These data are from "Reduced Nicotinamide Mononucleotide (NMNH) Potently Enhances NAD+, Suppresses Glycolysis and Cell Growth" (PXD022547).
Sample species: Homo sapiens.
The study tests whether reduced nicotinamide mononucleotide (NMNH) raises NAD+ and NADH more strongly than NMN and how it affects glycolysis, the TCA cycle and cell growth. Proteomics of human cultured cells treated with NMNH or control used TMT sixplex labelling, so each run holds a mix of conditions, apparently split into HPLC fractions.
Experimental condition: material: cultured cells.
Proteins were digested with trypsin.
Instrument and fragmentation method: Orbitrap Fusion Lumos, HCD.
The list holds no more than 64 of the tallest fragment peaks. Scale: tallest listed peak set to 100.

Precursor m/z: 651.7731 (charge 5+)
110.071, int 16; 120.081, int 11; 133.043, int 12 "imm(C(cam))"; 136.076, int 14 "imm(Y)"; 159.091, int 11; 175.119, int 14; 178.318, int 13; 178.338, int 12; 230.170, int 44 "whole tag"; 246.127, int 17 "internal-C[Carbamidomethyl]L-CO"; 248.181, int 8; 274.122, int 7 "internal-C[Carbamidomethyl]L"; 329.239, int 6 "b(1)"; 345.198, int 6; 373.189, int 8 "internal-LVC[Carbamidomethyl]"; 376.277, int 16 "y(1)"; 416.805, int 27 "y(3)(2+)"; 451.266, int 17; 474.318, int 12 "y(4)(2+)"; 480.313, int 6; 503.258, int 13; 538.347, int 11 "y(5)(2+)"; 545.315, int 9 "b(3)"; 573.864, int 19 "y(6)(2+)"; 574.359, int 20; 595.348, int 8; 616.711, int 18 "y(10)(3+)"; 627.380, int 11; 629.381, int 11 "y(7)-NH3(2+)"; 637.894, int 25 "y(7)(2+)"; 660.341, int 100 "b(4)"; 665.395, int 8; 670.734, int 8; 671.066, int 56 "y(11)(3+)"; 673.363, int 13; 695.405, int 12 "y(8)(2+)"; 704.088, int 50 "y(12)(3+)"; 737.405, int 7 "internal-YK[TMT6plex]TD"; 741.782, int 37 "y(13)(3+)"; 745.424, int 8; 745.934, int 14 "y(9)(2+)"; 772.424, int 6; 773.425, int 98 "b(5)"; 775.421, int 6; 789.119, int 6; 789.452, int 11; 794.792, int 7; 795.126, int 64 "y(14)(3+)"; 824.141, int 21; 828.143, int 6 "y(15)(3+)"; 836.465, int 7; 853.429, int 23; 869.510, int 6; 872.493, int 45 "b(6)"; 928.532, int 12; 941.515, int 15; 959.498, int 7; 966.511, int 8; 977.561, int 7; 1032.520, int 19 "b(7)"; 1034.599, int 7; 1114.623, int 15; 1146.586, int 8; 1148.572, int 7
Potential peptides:
* [TMT6plex]-VTDDLVC[Carbamidomethyl]LVYK[TMT6plex]TDQAQDVK[TMT6plex]K[TMT6plex]: confident
Elemental formula: C133[13C]16H248N30[15N]4O43S | Precursor error: -3.4 ppm | Bond coverage: 17 of 19 | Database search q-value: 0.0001 | Source protein: Signal recognition particle 9 kDa protein (SRP9, P49458) | Position in protein: 42-61 | Species: Homo sapiens